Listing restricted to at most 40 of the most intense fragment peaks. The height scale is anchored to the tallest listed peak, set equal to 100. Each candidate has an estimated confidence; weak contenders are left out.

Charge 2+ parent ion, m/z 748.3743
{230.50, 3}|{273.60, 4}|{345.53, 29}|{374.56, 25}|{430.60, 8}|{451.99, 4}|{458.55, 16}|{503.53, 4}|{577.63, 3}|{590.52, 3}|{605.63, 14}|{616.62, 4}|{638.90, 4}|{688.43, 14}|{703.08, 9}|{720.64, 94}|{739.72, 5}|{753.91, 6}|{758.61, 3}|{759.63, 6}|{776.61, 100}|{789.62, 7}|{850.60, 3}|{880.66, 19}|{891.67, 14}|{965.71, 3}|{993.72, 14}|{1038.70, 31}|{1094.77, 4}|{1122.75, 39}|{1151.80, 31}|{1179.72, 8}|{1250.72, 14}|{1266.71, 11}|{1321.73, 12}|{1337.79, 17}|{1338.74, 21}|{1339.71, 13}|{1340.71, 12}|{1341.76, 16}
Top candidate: [TMT6plex]-DIFDC[Carbamidomethyl]LEGAAR
Certainty: 99%
Modifications: a TMT 6/10/11-plex tag on the N-terminus and carbamidomethylation on C5 | Formula: C61[13C]4H103N16[15N]O21S | Monoisotopic mass: 1494.7340 Da | Precursor mass error: +0.1 ppm | Explained intensity: 77% | Cleavages seen: 10 of 10 | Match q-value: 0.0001
What each peak is: 374.56 y4 | 503.53 y5 | 616.62 y6 | 776.61 y7 | 891.67 y8 | 1038.70 y9 | 1151.80 y10 | 345.53 b1 | 458.55 b2 | 605.63 b3 | 720.64 b4 | 880.66 b5 | 993.72 b6 | 1122.75 b7 | 1179.72 b8 | 1250.72 b9 | 1321.73 b10 | 758.61 y7-H2O | 759.63 y7-NH3 | 430.60 a2 | 577.63 a3 | 965.71 a6 | 1094.77 a7 | 739.72 p-H2O²⁺

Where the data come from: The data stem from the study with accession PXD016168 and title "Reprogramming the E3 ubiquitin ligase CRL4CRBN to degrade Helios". Species sampled: Homo sapiens. Conditions of this sample: run type: fraction series; strain: Jurkat; material: cells; health: T-cell acute lymphoblastic leukemia cell line; time: 4 hours; tmt channels: vehicle (DMSO) x3, ALV1 1 µM, ALV2 1 µM; fraction: 21. Cleavage enzyme: trypsin. Data were collected with CID fragmentation on Orbitrap Fusion Lumos. Fragment m/z values are accurate only to about 0.5.